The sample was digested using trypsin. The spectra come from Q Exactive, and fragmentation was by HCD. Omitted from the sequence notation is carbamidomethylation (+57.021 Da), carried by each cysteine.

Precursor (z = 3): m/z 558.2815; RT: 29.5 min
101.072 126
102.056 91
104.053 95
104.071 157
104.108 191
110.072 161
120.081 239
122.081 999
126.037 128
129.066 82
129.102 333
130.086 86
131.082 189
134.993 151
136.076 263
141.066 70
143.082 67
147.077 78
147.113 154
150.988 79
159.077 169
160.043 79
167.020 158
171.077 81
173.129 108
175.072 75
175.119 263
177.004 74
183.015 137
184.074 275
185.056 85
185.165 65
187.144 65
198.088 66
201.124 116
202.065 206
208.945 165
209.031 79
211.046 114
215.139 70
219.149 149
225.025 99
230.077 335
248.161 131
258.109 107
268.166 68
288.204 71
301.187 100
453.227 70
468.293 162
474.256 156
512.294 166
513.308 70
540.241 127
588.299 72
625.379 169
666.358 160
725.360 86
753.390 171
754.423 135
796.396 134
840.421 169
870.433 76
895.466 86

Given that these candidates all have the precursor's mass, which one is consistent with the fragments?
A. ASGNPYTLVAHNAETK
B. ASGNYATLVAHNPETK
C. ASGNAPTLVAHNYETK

Chosen: B (ASGNYATLVAHNPETK).

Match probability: 99%
Assigned peaks:
129.102 y1-H2O+
136.076 imm. Y
131.082 a2+
159.077 b2+
110.072 imm. H
474.256 y4+
147.113 y1+
796.396 y7+
248.161 y2+
102.056 imm. E
895.466 y8+
130.086 y1-NH3+
725.360 y6+
588.299 y5+
141.066 b2-H2O+
198.088 b3-H2O+